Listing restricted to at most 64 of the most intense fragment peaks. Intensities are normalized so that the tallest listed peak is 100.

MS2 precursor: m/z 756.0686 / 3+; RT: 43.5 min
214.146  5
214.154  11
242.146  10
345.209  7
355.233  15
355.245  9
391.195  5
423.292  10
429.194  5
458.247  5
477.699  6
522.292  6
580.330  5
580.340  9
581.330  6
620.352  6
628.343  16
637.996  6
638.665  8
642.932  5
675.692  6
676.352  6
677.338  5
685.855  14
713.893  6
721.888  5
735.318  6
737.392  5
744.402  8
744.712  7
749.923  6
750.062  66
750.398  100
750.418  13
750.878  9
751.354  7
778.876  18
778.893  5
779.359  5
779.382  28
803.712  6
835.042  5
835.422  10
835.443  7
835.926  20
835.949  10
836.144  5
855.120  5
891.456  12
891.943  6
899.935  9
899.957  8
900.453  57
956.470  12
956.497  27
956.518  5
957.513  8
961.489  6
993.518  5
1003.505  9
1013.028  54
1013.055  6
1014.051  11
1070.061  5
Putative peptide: QLLIELGEDPDREGLKDTPK
Assignment confidence: 0.90
Calculated monoisotopic mass: 2265.1852 Da; Backbone bonds with an ion: 9 of 19; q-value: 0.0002; From protein: GTP cyclohydrolase 1 (folE, A0ABY6HWY0); Protein positions: 7-26; Species: Candidatus Lokiarchaeum; Precursor neutral mass: 2265.184 Da; Order not fixed by the main ion series: Q1-L2, G7-E8, P10-D11, R12-D17, T18-K20
Matched peaks: 345.21 is y3 | 522.29 is y9++ | 628.34 is y11++ | 685.86 is y12++ | 778.88 is y14++ | 835.42 is y15++ | 899.94 is y16++ | 956.50 is y17++ | 1013.03 is y18++ | 242.15 is b2 | 355.23 is b3 | 961.49 is b17++ | 677.34 is y12-NH3++ | 580.33 is b5-NH3 | 993.52 is b9-H2O | 1003.51 is b18-NH3++ | 214.15 is a2 | 750.06 is precursor-H2O+++ | 750.40 is precursor-NH3+++ | 429.19 is int(ELGE) | 779.38 is y14++ iso1

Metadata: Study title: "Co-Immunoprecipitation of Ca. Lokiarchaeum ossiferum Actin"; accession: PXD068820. Sample source (organism): Candidatus Lokiarchaeum ossiferum. Recorded for this sample: material: formaldehyde-crosslinked cell lysate; treatment: anti-Lokiactin antibody pull-down; extract: immunoprecipitation, on-bead digest. Digestion protease: trypsin. Which instrument? timsTOF HT.